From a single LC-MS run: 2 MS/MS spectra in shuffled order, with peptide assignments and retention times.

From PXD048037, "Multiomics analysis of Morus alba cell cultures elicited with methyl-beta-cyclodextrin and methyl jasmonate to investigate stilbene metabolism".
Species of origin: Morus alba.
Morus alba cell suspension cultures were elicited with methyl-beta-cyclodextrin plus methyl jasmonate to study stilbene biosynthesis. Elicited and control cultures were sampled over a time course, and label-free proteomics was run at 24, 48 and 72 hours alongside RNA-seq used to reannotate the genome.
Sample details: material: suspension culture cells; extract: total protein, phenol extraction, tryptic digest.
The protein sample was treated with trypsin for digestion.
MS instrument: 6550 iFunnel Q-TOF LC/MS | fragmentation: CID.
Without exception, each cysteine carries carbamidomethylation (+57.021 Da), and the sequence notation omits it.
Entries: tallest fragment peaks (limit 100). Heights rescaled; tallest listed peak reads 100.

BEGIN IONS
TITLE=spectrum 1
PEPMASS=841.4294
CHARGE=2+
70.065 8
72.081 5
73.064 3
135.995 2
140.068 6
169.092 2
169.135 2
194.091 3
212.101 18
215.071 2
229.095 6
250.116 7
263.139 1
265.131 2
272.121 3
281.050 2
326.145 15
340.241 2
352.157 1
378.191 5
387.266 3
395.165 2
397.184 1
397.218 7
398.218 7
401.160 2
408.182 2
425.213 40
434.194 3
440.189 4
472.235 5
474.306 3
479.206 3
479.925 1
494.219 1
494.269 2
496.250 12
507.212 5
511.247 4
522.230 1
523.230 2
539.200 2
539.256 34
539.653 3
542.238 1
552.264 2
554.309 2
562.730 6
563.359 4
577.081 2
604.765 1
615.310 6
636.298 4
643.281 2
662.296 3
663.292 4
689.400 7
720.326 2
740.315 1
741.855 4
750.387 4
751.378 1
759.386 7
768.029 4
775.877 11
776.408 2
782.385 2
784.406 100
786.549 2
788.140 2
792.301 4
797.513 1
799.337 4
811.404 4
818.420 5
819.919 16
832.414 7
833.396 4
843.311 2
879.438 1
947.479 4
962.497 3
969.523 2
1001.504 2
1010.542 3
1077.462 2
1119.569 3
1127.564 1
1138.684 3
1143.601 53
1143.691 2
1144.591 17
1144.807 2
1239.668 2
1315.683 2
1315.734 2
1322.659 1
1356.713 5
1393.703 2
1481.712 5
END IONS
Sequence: (+43.01)-APNNVPVEESQSVIR, probability 90%
Assigned peaks: 70.07 -> imm P, 72.08 -> imm V, 194.09 -> b2-H2O, 212.10 -> b2, 326.15 -> b3, 387.27 -> y3, 425.21 -> internal-PNNV, 440.19 -> b4, 474.31 -> y4, 522.23 -> b5-NH3, 539.26 -> b5, 636.30 -> b6, 689.40 -> y6, 784.41 -> y14²⁺, 832.41 -> prec-H2O²⁺, 947.48 -> y8, 1143.60 -> y10, 1356.71 -> y12
RT (min): 49.5

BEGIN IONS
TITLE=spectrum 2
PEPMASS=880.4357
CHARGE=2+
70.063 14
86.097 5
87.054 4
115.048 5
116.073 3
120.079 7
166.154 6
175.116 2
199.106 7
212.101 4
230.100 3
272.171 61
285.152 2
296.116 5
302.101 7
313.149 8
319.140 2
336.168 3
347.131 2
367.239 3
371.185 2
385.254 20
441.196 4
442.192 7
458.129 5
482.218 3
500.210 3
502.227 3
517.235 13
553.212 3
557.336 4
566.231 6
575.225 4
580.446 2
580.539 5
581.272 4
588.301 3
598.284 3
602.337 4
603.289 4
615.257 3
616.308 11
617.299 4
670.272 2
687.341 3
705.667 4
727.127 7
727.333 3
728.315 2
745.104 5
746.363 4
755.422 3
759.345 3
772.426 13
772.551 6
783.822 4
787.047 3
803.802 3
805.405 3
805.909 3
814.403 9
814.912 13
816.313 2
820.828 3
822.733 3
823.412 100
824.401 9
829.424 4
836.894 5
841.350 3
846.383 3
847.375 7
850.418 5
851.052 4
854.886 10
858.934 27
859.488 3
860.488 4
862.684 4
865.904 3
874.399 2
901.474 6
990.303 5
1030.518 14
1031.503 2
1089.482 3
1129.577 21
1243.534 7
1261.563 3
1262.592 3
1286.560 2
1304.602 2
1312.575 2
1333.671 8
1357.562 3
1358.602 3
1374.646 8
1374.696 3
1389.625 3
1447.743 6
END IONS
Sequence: (+43.01)-APTNGFVEESQTAIPR, probability 90%
Assigned peaks: 70.06 -> imm P, 86.10 -> imm L/I, 87.05 -> a1, 115.05 -> b1, 120.08 -> imm F, 175.12 -> y1, 199.11 -> internal-PT, 212.10 -> b2, 272.17 -> y2, 285.15 -> a3, 313.15 -> b3, 319.14 -> internal-NGF, 385.25 -> y3, 517.24 -> internal-PTNGF, 557.34 -> y5, 616.31 -> internal-PTNGFV, 772.43 -> y7, 814.40 -> y15-H2O²⁺, 814.91 -> y15-NH3²⁺, 823.41 -> y15²⁺, 901.47 -> y8, 1030.52 -> y9, 1129.58 -> y10, 1286.56 -> b12-H2O, 1333.67 -> y12, 1358.60 -> b13-NH3, 1447.74 -> y13
RT (min): 59.0